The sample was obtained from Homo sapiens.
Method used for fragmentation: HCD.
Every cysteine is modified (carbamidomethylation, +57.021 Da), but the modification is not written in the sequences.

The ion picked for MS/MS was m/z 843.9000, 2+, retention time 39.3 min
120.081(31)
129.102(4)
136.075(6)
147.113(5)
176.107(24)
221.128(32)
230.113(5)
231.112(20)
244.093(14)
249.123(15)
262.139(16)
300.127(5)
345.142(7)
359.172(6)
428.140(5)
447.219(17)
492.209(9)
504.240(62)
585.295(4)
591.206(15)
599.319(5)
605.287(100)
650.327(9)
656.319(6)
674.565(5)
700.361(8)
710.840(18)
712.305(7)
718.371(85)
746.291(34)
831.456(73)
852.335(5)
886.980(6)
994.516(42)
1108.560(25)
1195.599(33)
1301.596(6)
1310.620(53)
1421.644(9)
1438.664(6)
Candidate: FTQDSNYLLTGGQDK (99%)
Modified residues: none
Formula: C73H111N19O27
Calculated mass: 1685.7897 Da
Precursor mass error: -2.5 ppm
Bond coverage: 12 of 14
Protein's organism: Homo sapiens
Stretches of unproven order: F1-T2, G12-Q13
Marked peaks: 605.287 -> y6+; 718.371 -> y7+; 831.456 -> y8+; 504.240 -> y5+; 1310.620 -> y12+; 994.516 -> y9+; 1195.599 -> y11+; 221.128 -> a2+; 120.081 -> immonium F; 1108.560 -> y10+; 231.112 -> b2-H2O+; 710.840 -> y13-H2O++; 447.219 -> y4+; 262.139 -> y2+; 249.123 -> b2+; 244.093 -> internal QD; 492.209 -> b4+; 1421.644 -> y13-NH3+; 700.361 -> y7-H2O+; 345.142 -> internal TQD; 359.172 -> b3-H2O+; 136.075 -> immonium Y; 230.113 -> internal TQ; 147.113 -> y1+; 129.102 -> y1-H2O+